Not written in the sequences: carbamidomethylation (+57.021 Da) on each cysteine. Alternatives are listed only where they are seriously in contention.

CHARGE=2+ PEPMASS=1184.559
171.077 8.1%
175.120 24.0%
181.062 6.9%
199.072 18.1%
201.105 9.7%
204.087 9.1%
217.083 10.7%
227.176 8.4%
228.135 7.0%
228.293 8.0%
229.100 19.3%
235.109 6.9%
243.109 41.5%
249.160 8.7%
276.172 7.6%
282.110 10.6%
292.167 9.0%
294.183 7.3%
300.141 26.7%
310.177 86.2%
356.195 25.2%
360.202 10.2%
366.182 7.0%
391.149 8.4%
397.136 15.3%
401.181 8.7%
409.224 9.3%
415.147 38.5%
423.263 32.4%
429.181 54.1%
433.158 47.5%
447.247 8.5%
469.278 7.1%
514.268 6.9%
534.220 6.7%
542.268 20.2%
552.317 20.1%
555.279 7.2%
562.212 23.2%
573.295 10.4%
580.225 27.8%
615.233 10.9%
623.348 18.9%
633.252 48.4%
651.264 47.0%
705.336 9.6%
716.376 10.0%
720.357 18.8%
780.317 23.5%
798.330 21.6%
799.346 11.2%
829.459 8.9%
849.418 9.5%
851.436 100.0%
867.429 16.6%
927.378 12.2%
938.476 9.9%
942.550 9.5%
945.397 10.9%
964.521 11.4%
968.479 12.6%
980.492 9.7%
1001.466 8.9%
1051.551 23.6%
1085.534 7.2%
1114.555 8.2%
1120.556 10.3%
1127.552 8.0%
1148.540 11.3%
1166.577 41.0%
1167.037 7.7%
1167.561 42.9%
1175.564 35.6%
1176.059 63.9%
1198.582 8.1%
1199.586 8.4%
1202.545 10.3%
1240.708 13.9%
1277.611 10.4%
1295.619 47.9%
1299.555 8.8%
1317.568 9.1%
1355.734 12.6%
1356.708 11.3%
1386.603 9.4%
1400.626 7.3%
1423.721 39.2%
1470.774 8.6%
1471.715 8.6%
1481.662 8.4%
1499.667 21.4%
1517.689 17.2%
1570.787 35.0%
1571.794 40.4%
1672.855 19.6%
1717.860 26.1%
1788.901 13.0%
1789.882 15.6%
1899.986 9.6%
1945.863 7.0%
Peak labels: [(310.177, "y2 +YK"), (423.263, "y3 +I"), (623.348, "y5 +AE"), (851.436, "y7 +PM"), (964.521, "y8 +L"), (1051.551, "y9 +S"), (1166.577, "y10 +D"), (1295.619, "y11 +E"), (1423.721, "y12 +K"), (1570.787, "y13 +F"), (1717.860, "y14 +F"), (1788.901, "y15 +A"), (968.479, "y16++ +F"), (217.083, "b2 +(ac)-SS"), (433.158, "b4 +TD"), (580.225, "b5 +F"), (651.264, "b6 +A"), (798.330, "b7 +F"), (945.397, "b8 +F"), (1202.545, "b10 +KE"), (1317.568, "b11 +D"), (1517.689, "b13 +SL"), (1945.863, "b17"), (292.167, "y2-H2O"), (1277.611, "y11-H2O"), (199.072, "b2-H2O"), (415.147, "b4-H2O"), (562.212, "b5-H2O"), (633.252, "b6-H2O"), (780.317, "b7-H2O"), (1299.555, "b11-H2O"), (1386.603, "b12-H2O"), (1499.667, "b13-H2O"), (1175.564, "precursor-H2O++"), (1176.059, "precursor-NH3++"), (201.105, "int PM-CO"), (229.100, "int PM"), (276.172, "int FK"), (300.141, "int PMA"), (366.182, "int FAF"), (429.181, "int PMAE"), (542.268, "int PMAEI"), (1571.794, "y13 13C")]
What it could be:
1) (ac)-SSTDFAFFKEDSLPMAEIYK (85%)
Formula: C109H158N22O35S
Matched intensity: 64%
Backbone bonds with an ion: 14 of 19
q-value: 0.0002
Precursor neutral mass: 2367.103 Da
Order not shown by the fragments: S1-S2, T3-D4, P14-M15, A16-E17, Y19-K20

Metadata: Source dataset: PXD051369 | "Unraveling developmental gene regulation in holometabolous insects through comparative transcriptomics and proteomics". Taxonomy: Bombyx mori. Sample details: material: whole animal; time: pupa, day 3 post-pupation; stage: pupa. Digestion enzyme: trypsin. Precursors were fragmented using HCD; instrument: Orbitrap Exploris 480.